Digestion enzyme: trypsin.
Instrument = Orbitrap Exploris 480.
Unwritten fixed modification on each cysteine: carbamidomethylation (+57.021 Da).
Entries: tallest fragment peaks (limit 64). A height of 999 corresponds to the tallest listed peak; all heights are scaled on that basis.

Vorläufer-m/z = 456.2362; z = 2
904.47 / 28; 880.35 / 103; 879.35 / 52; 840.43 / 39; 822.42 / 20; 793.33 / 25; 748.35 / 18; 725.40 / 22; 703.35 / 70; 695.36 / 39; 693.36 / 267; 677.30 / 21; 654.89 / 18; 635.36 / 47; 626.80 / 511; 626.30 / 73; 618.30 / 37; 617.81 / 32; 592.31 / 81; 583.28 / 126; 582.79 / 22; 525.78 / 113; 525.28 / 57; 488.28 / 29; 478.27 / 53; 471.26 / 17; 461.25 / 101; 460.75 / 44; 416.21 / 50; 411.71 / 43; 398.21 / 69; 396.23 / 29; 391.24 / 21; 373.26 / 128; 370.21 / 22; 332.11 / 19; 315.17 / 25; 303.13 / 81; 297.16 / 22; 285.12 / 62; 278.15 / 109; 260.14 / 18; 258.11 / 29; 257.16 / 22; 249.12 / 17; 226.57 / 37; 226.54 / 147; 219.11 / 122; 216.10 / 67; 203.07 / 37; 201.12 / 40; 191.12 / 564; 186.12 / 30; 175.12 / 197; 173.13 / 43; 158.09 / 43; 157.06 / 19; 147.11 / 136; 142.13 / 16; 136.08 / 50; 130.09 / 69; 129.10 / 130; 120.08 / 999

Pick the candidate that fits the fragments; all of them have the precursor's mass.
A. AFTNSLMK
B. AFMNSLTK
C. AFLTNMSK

A = AFTNSLMK. Ion types: b and y; matched: 8 for A, 4 for B and 4 for C.

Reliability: high, 99%
Assignments: y_1 147.11; y_2 278.15; y_3 391.24; y_4 478.27; y_5 592.31; y_6 693.36; y_7 840.43; b_2 219.11; y_1-18 129.10; y_1-17 130.09; y_2-18 260.14; y_7-18 822.42; y_7-18(2+) 411.71; a_2 191.12; int. SL-28 173.13; int. SL 201.12; int. TN 216.10; int. FT 249.12; int. TNS-18 285.12; int. TNS 303.13; int. NSL 315.17; int. TNSL 416.21; imm F 120.08